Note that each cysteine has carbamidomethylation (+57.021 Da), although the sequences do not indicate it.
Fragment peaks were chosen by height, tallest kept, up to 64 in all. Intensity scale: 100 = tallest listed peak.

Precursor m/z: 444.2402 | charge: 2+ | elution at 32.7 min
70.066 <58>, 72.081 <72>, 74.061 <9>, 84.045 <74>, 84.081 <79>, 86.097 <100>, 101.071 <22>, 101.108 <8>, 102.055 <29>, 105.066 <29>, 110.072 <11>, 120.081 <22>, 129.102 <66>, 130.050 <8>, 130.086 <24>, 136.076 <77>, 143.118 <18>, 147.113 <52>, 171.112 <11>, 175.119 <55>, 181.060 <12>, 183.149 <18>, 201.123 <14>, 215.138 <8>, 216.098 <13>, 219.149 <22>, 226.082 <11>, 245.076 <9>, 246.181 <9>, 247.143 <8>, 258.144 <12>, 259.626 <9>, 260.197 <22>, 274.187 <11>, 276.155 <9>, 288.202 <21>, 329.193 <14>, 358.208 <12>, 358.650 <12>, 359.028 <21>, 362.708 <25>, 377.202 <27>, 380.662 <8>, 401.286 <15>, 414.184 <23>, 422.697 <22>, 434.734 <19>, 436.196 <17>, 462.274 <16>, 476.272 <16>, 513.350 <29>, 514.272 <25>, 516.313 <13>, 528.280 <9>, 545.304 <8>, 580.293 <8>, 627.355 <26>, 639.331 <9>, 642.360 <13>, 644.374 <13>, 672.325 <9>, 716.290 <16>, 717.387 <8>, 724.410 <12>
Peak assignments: y1 +R 175.119; y4 +QNP 514.272; y5 +I 627.355; y6 +P 724.410; y6++ 362.708; imm P 70.066; imm Q-NH3 84.045; imm L/I 86.097; imm Q 101.071; imm Y 136.076
Top candidate: YPIQNPR, probability 0.95
Calculated mass: 886.4661 Da; Error: -0.3 ppm; Cleavages seen: 4 of 6; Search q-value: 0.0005; Taxon: Mus musculus; Neutral mass: 886.466 Da; Residues the ladder does not order: Q4-P6

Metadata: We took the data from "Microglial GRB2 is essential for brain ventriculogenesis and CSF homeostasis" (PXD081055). Biological source: Mus musculus. The digesting enzyme was trypsin. MS instrument: Q Exactive Plus | fragmentation: HCD.